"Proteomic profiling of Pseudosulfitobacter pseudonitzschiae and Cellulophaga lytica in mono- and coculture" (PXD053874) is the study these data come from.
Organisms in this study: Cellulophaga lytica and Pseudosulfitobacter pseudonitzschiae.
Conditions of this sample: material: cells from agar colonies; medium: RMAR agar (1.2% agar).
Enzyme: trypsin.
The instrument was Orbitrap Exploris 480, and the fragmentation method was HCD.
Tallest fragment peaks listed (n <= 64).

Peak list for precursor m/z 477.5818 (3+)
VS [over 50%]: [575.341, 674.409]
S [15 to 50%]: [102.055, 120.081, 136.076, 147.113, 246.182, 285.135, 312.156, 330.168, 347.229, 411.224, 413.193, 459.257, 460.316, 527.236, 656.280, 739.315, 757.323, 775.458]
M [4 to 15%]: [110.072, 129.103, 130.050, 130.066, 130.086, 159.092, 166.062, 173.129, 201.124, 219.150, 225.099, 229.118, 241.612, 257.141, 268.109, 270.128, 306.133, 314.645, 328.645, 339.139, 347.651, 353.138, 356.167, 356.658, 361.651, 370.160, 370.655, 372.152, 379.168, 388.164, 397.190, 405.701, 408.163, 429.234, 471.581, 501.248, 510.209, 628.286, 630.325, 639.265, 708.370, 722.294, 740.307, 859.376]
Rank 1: FHQNETVDITVK
Reliability: 99%
Runners-up: none in contention
PTMs: none; Formula: C63H99N17O21; Share of listed intensity explained: 74%; Cleavages seen: 10 of 11; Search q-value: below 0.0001; Protein: Glutamine cyclotransferase (Celly_2663, F0R9Y5); Order not shown by the fragments: F1-H2
Assigned peaks: 102.055 is immonium E; 110.072 is immonium H; 120.081 is immonium F; 129.103 is y1-H2O; 130.086 is y1-NH3; 147.113 is y1; 173.129 is int TV-CO; 201.124 is int TV; 229.118 is int DI; 246.182 is y2; 257.141 is a2; 285.135 is b2; 312.156 is int ETV-H2O; 328.645 is b5++; 330.168 is int ETV; 347.229 is y3; 370.160 is b6-H2O++; 370.655 is b6-NH3++; 372.152 is int QNE; 379.168 is b6++; 413.193 is b3; 429.234 is int TVDI; 460.316 is y4; 471.581 is prec-H2O+++; 510.209 is b4-NH3; 527.236 is b4; 575.341 is y5; 628.286 is a5; 656.280 is b5; 674.409 is y6; 739.315 is b6-H2O; 740.307 is b6-NH3; 757.323 is b6; 775.458 is y7